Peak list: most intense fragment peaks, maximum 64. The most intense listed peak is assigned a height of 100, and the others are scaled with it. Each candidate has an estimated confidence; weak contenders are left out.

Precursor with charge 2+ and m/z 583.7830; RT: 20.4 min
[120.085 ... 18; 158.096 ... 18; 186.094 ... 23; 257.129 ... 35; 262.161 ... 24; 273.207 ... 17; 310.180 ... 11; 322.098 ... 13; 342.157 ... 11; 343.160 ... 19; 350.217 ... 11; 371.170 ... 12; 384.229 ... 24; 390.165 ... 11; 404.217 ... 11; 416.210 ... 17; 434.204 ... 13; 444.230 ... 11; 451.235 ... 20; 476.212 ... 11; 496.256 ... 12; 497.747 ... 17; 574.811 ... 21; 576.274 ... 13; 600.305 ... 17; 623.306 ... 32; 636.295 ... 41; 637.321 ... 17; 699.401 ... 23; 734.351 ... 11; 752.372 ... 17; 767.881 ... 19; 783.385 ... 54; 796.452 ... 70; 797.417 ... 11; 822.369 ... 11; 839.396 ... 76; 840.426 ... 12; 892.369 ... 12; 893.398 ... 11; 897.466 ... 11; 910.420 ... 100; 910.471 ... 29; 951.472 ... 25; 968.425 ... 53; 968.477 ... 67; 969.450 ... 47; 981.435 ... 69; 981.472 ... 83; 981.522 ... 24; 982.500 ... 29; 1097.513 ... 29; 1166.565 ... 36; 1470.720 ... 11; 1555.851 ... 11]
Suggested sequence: NAAASEATFER (0.90)
Modified residues: none
Monoisotopic mass: 1165.5364 Da
Explained intensity: 35%
Bond coverage: 6 of 10
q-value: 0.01
Stretches of unproven order: N1-A2, A7-T8, F9-R11
Ion assignments:
[120.085 ... 18 "F immonium"; 158.096 ... 18 "a(2)"; 186.094 ... 23 "b(2)"; 257.129 ... 35 "b(3)"; 262.161 ... 24 "?"; 273.207 ... 17 "?"; 310.180 ... 11 "?"; 322.098 ... 13 "?"; 342.157 ... 11 "?"; 343.160 ... 19 "?"; 350.217 ... 11 "?"; 371.170 ... 12 "?"; 384.229 ... 24 "?"; 390.165 ... 11 "?"; 404.217 ... 11 "?"; 416.210 ... 17 "?"; 434.204 ... 13 "y(3)-NH3"; 444.230 ... 11 "?"; 451.235 ... 20 "y(3)"; 476.212 ... 11 "?"; 496.256 ... 12 "?"; 497.747 ... 17 "?"; 574.811 ... 21 "?"; 576.274 ... 13 "?"; 600.305 ... 17 "?"; 623.306 ... 32 "y(5)"; 636.295 ... 41 "?"; 637.321 ... 17 "?"; 699.401 ... 23 "?"; 734.351 ... 11 "y(6)-H2O"; 752.372 ... 17 "y(6)"; 767.881 ... 19 "?"; 783.385 ... 54 "?"; 796.452 ... 70 "?"; 797.417 ... 11 "?"; 822.369 ... 11 "y(7)-NH3"; 839.396 ... 76 "y(7)"; 840.426 ... 12 "?"; 892.369 ... 12 "?"; 893.398 ... 11 "y(8)-NH3"; 897.466 ... 11 "?"; 910.420 ... 100 "y(8)"; 910.471 ... 29 "?"; 951.472 ... 25 "?"; 968.425 ... 53 "?"; 968.477 ... 67 "?"; 969.450 ... 47 "?"; 981.435 ... 69 "?"; 981.472 ... 83 "y(9)"; 981.522 ... 24 "?"; 982.500 ... 29 "?"; 1097.513 ... 29 "?"; 1166.565 ... 36 "parent"; 1470.720 ... 11 "?"; 1555.851 ... 11 "?"]

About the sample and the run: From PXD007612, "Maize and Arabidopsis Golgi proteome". Species in the dataset: Arabidopsis thaliana and Zea mays. The protease used was trypsin. Run on TripleTOF 5600.